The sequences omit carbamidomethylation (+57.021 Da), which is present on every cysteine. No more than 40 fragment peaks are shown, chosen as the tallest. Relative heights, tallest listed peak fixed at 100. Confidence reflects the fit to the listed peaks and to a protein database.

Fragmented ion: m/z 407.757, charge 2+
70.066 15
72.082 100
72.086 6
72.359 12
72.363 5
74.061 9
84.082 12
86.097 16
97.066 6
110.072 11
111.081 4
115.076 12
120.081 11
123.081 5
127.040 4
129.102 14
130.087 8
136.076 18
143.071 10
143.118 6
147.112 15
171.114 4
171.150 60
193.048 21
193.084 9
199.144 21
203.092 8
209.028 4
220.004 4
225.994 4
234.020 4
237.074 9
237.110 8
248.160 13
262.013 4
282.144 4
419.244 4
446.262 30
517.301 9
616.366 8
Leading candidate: VVVAPTTK, probability 99%
Chemical formula: C37H67N9O11
Calculated monoisotopic mass: 813.4960 Da
Matched intensity: 61%
From protein: Band 7 domain-containing protein (NITMOv2_1147, A0A0K2G9F0)
Protein positions: 57-64
Organism: Nitrospira moscoviensis
Residues the ladder does not order: P5-T6
Peak annotations: 147.11 [y1] | 248.16 [y2] | 446.26 [y4] | 517.30 [y5] | 616.37 [y6] | 199.14 [b2] | 129.10 [y1-H2O] | 130.09 [y1-NH3] | 171.15 [a2] | 143.12 [int. VA-CO] | 171.11 [int. VA] | 70.07 [P immonium] | 72.08 [V immonium] | 74.06 [T immonium] | 84.08 [K-NH3 immonium]

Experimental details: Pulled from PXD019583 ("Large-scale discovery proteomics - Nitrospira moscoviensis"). Species of origin: Nitrospira moscoviensis. Sample details: strain: M-1; genome: NZ_CP011801.1; material: cells; medium: NOB mineral salts medium with nitrite; setting: membrane bioreactor, steady state; extract: membrane protein fraction (DDM solubilised). Proteins were subjected to digestion with trypsin. Mass spectrometer: Q Exactive.